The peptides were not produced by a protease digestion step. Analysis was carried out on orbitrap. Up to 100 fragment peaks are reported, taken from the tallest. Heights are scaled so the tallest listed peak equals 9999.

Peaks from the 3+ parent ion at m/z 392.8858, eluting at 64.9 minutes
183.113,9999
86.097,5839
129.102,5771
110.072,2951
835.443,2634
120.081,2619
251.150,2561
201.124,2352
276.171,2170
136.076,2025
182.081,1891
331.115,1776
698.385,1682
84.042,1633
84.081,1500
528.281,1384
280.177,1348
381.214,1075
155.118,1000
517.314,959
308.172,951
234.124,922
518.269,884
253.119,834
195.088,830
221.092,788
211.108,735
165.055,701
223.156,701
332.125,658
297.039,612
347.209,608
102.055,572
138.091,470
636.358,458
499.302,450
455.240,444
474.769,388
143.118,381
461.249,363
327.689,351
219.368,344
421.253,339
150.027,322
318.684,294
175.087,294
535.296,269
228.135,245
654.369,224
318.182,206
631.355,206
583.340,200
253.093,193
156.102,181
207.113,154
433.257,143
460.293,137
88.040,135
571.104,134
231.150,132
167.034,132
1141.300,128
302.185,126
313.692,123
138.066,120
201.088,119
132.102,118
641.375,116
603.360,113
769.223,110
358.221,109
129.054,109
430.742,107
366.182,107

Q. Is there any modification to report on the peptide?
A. No modification to report.

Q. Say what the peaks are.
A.
ion	m/z
y1	182.081
y2	253.119
y3	381.214
y4	528.281
y6	698.385
y7	835.443
y8 2+	474.769
b2-H2O	211.108
b4-H2O	461.249
b5-H2O	518.269
b6-H2O	631.355
a1	102.055
a2	201.124
int. IHG	308.172
int. GIF	318.182
int. FKA	347.209
int. IHGI	421.253
int. HGIF	455.240
int. IFKA	460.293
K-NH3 immonium	84.081
L/I immonium	86.097
H immonium	110.072
F immonium	120.081
Y immonium	136.076

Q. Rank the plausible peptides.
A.
#1 EVIHGIFKAY (prob. 99%)

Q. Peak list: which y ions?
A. y1, y2, y3, y4, y6, y7 and y8.

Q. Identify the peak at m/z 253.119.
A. m/z 253.119, ion y2, the last 2 residues (AY), charge 1+.